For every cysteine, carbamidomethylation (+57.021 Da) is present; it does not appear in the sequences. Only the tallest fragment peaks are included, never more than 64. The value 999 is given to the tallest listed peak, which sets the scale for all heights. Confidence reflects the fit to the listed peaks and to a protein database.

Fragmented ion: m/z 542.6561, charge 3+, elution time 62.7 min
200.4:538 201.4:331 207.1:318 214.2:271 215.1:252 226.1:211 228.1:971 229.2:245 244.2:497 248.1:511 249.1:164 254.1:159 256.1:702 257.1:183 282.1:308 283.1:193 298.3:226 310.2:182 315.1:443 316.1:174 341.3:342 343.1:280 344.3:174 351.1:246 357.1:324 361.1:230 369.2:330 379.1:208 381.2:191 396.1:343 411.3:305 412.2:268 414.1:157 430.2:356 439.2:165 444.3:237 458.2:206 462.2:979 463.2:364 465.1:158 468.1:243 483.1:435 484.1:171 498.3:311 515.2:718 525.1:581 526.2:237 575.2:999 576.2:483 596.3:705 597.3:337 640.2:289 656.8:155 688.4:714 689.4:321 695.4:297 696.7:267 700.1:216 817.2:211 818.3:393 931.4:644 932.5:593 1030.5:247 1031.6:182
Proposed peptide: NISPAIVNELITLTK (confidence 99%)
Molecular formula: C73H128N18O23; Precursor error: +4.0 ppm; Explained intensity: 44%; Source protein: Arginine transport system permease protein ArtQ (artQ, P54536); Protein's organism: Bacillus subtilis
Annotated peaks:
228.1  b2
248.1  y2
315.1  b3
343.1  y3-H2O
361.1  y3
444.3  y4-H2O
462.2  y4
463.2  y4 isotope
483.1  b5
484.1  b5 isotope
575.2  y5
576.2  y5 isotope
596.3  b6
597.3  b6 isotope
656.8  y12²⁺
688.4  y6
689.4  y6 isotope
695.4  b7
700.1  y13²⁺
931.4  y8
1030.5  y9
1031.6  y9 isotope

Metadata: organism=Bacillus subtilis subsp. subtilis NCIB 3610 = ATCC 6051 = DSM 10. Sample conditions: strain: NCIB 3610; material: pellicle biofilm cells; time: 32 h. Digestion was done with trypsin. Acquired with HCD fragmentation. MS2 resolution: low (0.5 m/z tolerance).